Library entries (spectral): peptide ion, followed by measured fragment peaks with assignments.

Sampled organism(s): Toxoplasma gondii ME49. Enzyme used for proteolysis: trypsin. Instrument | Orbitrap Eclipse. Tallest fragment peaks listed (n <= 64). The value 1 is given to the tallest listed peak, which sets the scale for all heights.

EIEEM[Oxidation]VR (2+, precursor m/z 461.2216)
197.129/1.00,
615.310/0.87 [y5-CH4SO],
679.308/0.78 [y5],
215.139/0.68 [a2],
550.267/0.42 [y4],
486.268/0.33 [y4-CH4SO],
102.055/0.32 [a1],
299.154/0.31,
86.096/0.30 [imm(L/I)],
175.119/0.28 [y1],
597.301/0.27,
661.298/0.25 [y5-H2O],
129.066/0.21,
421.224/0.21 [y3],
274.188/0.18 [y2],
84.044/0.14 [imm(E-H2O)],
225.124/0.14 [b2-H2O],
357.225/0.13 [y3-CH4SO],
388.118/0.12 [int(EEM[Oxidation]-H2O)],
290.149/0.11,
110.071/0.09,
532.257/0.07 [y4-H2O],
643.288/0.07,
243.134/0.07 [b2],
579.289/0.07,
468.258/0.07,
241.082/0.05 [int(EE-H2O)],
259.092/0.05 [int(EE)],
170.118/0.04,
354.166/0.04 [b3-H2O],
322.149/0.04,
257.162/0.04 [y2-NH3],
588.286/0.04,
315.146/0.03,
195.077/0.03,
728.396/0.03 [y6-CH4SO],
298.120/0.03,
169.134/0.03,
129.102/0.03,
713.428/0.03,
130.050/0.02,
718.402/0.02,
529.272/0.02,
213.087/0.02,
158.093/0.02 [y1-NH3],
159.092/0.02,
406.128/0.02 [int(EEM[Oxidation])],
340.200/0.02,
277.086/0.02 [int(EM[Oxidation])],
84.081/0.02,
792.390/0.02 [y6],
258.144/0.02,
370.108/0.02,
209.104/0.02,
491.227/0.02,
147.113/0.02,
284.172/0.02,
720.412/0.02,
483.210/0.02 [b4-H2O],
141.066/0.02,
784.460/0.02,
244.166/0.02,
275.172/0.02,
179.116/0.01
Posterior probability: 99%

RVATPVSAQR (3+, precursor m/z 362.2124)
428.261/1.00 [b4],
461.246/0.90 [y4],
410.251/0.39 [b4-H2O],
384.235/0.28,
400.266/0.21 [a4],
175.119/0.20 [y1],
560.314/0.16 [y5],
327.214/0.15 [b3],
374.214/0.11 [y3],
286.151/0.10 [y2-NH3],
101.071/0.09 [imm(Q)],
169.133/0.08 [int(PV-CO)],
303.178/0.08 [y2],
131.081/0.08 [int(SA-CO)],
256.177/0.06 [b2],
596.387/0.06 [a6],
299.219/0.06 [a3],
269.124/0.06 [int(SAQ-H2O)],
657.366/0.05 [y6],
211.155/0.05,
147.113/0.05,
84.044/0.05 [imm(Q-NH3)],
268.140/0.05,
159.076/0.05 [int(SA)],
356.241/0.04,
444.221/0.04 [y4-NH3],
200.103/0.04 [int(AQ)],
191.632/0.04,
86.096/0.04,
112.087/0.04 [imm(R-NH3)],
129.102/0.04,
383.240/0.03,
158.092/0.03 [y1-NH3],
116.071/0.03,
157.108/0.03 [y1-H2O],
130.086/0.03,
624.381/0.03 [b6],
357.188/0.03 [y3-NH3],
84.080/0.03,
542.303/0.03 [y5-H2O],
228.182/0.03 [a2],
240.158/0.02,
154.061/0.02,
197.128/0.02 [int(PV)],
252.097/0.02,
110.071/0.02,
249.164/0.02,
226.119/0.02,
205.629/0.02 [b4-H2O^2+],
115.087/0.02,
442.268/0.02,
340.162/0.02,
393.224/0.02,
287.135/0.02 [int(SAQ)],
382.256/0.01,
239.150/0.01 [b2-NH3],
431.236/0.01,
113.071/0.01,
251.114/0.01,
183.077/0.01,
331.235/0.01,
320.181/0.01 [y6-H2O^2+],
200.637/0.01,
254.154/0.01 [b5-H2O^2+]
Posterior probability: 99%

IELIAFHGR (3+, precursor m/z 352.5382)
86.096/1.00 [imm(L/I)],
587.306/0.44 [y5],
215.139/0.32 [a2],
516.269/0.18 [y4],
700.390/0.16 [y6],
369.200/0.14 [y3],
110.071/0.13 [imm(H)],
199.180/0.12 [int(LI-CO)],
243.134/0.11 [b2],
175.119/0.10 [y1],
232.141/0.08 [y2],
120.081/0.08 [imm(F)],
185.103/0.07 [y3^2+],
197.129/0.07,
356.172/0.06 [int(AFH)],
294.156/0.05 [y5^2+],
102.055/0.05 [imm(E)],
285.135/0.05 [int(FH)],
570.280/0.05 [y5-NH3],
258.638/0.04 [y4^2+],
195.088/0.03 [int(HG)],
227.176/0.03 [int(LI)],
84.044/0.03 [imm(E-H2O)],
338.161/0.02,
309.167/0.02,
225.123/0.02 [b2-H2O],
350.699/0.02 [y6^2+],
157.134/0.02 [int(IA-CO)],
212.115/0.02,
499.242/0.02 [y4-NH3],
196.145/0.02,
239.114/0.02,
170.118/0.02,
683.366/0.02 [y6-NH3],
185.128/0.02 [int(IA)],
191.118/0.02,
129.065/0.02,
255.145/0.02,
141.066/0.02,
481.234/0.02,
158.092/0.02 [y1-NH3],
338.208/0.01 [b3-H2O],
413.195/0.01 [int(AFHG)],
215.116/0.01 [y2-NH3],
213.100/0.01,
138.066/0.01,
84.081/0.01,
112.087/0.01 [imm(R-NH3)],
129.102/0.01,
257.140/0.01 [int(FH-CO)],
166.061/0.01,
136.076/0.01,
310.213/0.01,
251.151/0.01,
224.140/0.01,
268.109/0.01,
291.156/0.01,
441.258/0.01,
298.211/0.01 [int(LIA)],
116.071/0.01
Posterior probability: 99%

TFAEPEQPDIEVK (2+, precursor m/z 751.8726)
1054.543/1.00 [y9],
221.129/0.59 [a2],
249.124/0.44 [b2],
700.389/0.37 [y6],
320.161/0.29 [b3],
1254.624/0.25 [y11],
527.776/0.22 [y9^2+],
1089.555/0.19,
355.162/0.14 [int(PEQ)],
1183.587/0.10 [y10],
811.419/0.09 [y7-NH3],
809.370/0.09,
455.215/0.09 [int(PDIE)],
201.087/0.08 [int(AE)],
1002.522/0.08,
957.491/0.06 [y8],
227.102/0.06 [int(EP)],
828.447/0.06 [y7],
301.115/0.06,
449.204/0.06 [b4],
488.309/0.06 [y4],
908.439/0.06,
1165.573/0.06 [y10-H2O],
915.488/0.05,
244.093/0.05,
246.181/0.05 [y2],
554.282/0.05 [int(PDIEV)],
1259.665/0.05,
680.326/0.05 [int(PEQPDI)],
421.208/0.04 [a4],
758.378/0.04,
258.109/0.04 [int(EQ)],
567.246/0.04 [int(PEQPD)],
1186.596/0.04,
357.214/0.04 [y3-H2O],
375.224/0.04 [y3],
863.383/0.04,
593.341/0.03,
213.087/0.03 [int(PD)],
147.112/0.03 [y1],
810.435/0.03 [y7-H2O],
199.107/0.03 [int(EP-CO)],
1037.512/0.03 [y9-NH3],
219.113/0.03 [int(FA)],
348.158/0.02 [int(FAE)],
729.429/0.02,
120.081/0.02 [imm(F)],
566.237/0.02,
191.118/0.02 [int(FA-CO)],
110.071/0.02,
173.093/0.02 [int(AE-CO)],
706.425/0.02,
101.071/0.02 [imm(Q)],
466.192/0.02,
1036.528/0.02 [y9-H2O],
922.447/0.02,
1108.516/0.02,
1012.449/0.02,
302.150/0.02 [b3-H2O],
216.098/0.02,
326.172/0.02 [int(PDI)],
1009.427/0.02,
129.102/0.02 [y1-H2O],
880.409/0.02
Posterior probability: 99%

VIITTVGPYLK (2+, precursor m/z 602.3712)
991.574/1.00 [y9],
878.493/0.78 [y8],
185.165/0.75 [a2],
213.160/0.55 [b2],
577.334/0.36 [y5],
86.096/0.32 [imm(L/I)],
777.450/0.30 [y7],
676.403/0.21 [y6],
749.429/0.14,
520.314/0.11 [y4],
120.081/0.11,
129.102/0.10 [y1-H2O],
215.139/0.10 [int(IT)],
147.113/0.08 [y1],
175.119/0.07,
707.871/0.07,
260.198/0.06 [y2],
136.076/0.06 [imm(Y)],
478.288/0.06,
199.181/0.06 [int(II-CO)],
187.144/0.06 [int(IT-CO)],
110.071/0.05,
318.146/0.05 [int(GPY)],
522.786/0.05,
421.742/0.05,
181.523/0.05,
186.065/0.05,
930.455/0.05,
431.231/0.05 [int(GPYL)],
842.463/0.04,
326.244/0.04 [b3],
185.147/0.04,
1104.671/0.04 [y10],
243.133/0.04,
860.497/0.04,
751.325/0.04,
403.237/0.04,
173.129/0.04 [int(TV-CO)],
397.242/0.03,
925.418/0.03,
298.176/0.03,
988.584/0.03,
714.374/0.03,
169.134/0.03,
286.141/0.03,
619.314/0.03,
973.579/0.03 [y9-H2O],
284.159/0.03,
510.324/0.03 [b5-H2O],
235.109/0.03,
143.118/0.03,
200.141/0.03,
157.097/0.03 [int(VG)],
227.176/0.03 [int(II)],
586.366/0.03,
344.198/0.03,
380.225/0.03 [y7-H2O^2+],
130.087/0.03 [y1-NH3],
350.135/0.03,
343.164/0.03,
201.124/0.03 [int(TV)],
570.817/0.02,
204.135/0.02,
171.111/0.02
Posterior probability: 99%

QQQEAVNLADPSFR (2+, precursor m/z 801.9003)
506.272/1.00 [y4],
919.462/0.28 [y8],
1089.562/0.23 [y10],
1018.530/0.17 [y9],
792.891/0.16 [precursor-H2O^2+],
1218.609/0.15 [y11],
240.097/0.14 [b2-NH3],
1346.669/0.13 [y12],
368.156/0.13 [b3-NH3],
1318.642/0.12,
497.200/0.12 [b4-NH3],
239.113/0.09 [b2-H2O],
258.108/0.09 [int(QE)],
568.236/0.09 [b5-NH3],
1079.508/0.09 [b10-H2O],
175.119/0.08 [y1],
805.420/0.08 [y7],
812.426/0.08,
960.500/0.08,
489.246/0.07 [y4-NH3],
692.335/0.07 [y6],
257.124/0.07 [b2],
559.281/0.06,
285.155/0.06 [int(AVN)],
1329.642/0.06 [y12-NH3],
621.298/0.05 [y5],
959.490/0.05,
1004.507/0.05,
1088.546/0.05,
567.253/0.05 [b5-H2O],
329.145/0.05 [int(QEA)],
186.087/0.04,
902.436/0.04 [y8-NH3],
496.210/0.04 [b4-H2O],
211.119/0.04,
755.413/0.04,
101.071/0.04 [a1],
784.380/0.04,
347.204/0.04,
666.323/0.04 [b6-H2O],
367.173/0.03 [b3-H2O],
1217.604/0.03,
480.173/0.03,
894.443/0.03,
146.093/0.03,
158.091/0.03 [y1-NH3],
351.127/0.03,
551.209/0.03,
1317.666/0.03,
550.227/0.03,
1062.491/0.03,
1200.593/0.03 [y11-H2O],
230.113/0.03 [int(QE-CO)],
129.065/0.03,
889.459/0.03,
241.082/0.03,
212.102/0.03,
1328.674/0.02,
322.188/0.02 [y2],
128.081/0.02,
1006.485/0.02,
917.488/0.02,
1029.489/0.02,
312.118/0.02
Posterior probability: 99%